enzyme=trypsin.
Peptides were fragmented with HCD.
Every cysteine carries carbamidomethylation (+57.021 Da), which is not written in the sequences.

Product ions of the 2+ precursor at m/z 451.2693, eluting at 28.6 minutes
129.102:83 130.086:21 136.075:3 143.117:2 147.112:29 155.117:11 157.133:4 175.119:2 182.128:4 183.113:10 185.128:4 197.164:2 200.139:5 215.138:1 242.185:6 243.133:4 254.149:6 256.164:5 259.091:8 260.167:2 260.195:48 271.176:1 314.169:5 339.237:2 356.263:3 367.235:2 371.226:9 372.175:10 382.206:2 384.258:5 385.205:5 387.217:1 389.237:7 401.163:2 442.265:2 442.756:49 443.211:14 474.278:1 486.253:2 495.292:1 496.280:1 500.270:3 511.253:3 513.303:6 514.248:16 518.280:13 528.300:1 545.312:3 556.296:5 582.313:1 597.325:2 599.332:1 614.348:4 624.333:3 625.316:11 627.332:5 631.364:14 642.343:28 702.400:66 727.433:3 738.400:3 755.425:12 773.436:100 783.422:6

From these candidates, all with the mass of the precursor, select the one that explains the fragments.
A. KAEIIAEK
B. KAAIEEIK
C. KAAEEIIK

Answer: B
Matching the b and y ions to the spectrum gives 7 for A, 14 for B and 10 for C.

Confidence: very strong
Labelled peaks: y7 at 773.436, y1-H2O at 129.102, y6 at 702.400, precursor-NH3++ at 442.756, y2 at 260.195, y1 at 147.112, b6 at 642.343, y1-NH3 at 130.086, y5 at 631.364, internal-AIEE at 443.211, y4 at 518.280, b7 at 755.425, b6-NH3 at 625.316, internal-IEE at 372.175, b2-NH3 at 183.113, y3-H2O at 371.226, internal-EE at 259.091, y3 at 389.237, b5 at 513.303, y2-H2O at 242.185, b3-NH3 at 254.149, b2 at 200.139, internal-AAIE at 385.205, internal-AAI at 256.164, b4 at 384.258, internal-AIE at 314.169, internal-AI at 185.128, internal-AI-CO at 157.133, a6 at 614.348, b2-H2O at 182.128, internal-IE at 243.133, b6-H2O at 624.333, y4-H2O at 500.270, a7 at 727.433, a4 at 356.263, b7-NH3 at 738.400, b4-NH3 at 367.235, precursor-H2O++ at 442.265, b5-H2O at 495.292, b3 at 271.176, y7++ at 387.217, internal-IE-CO at 215.138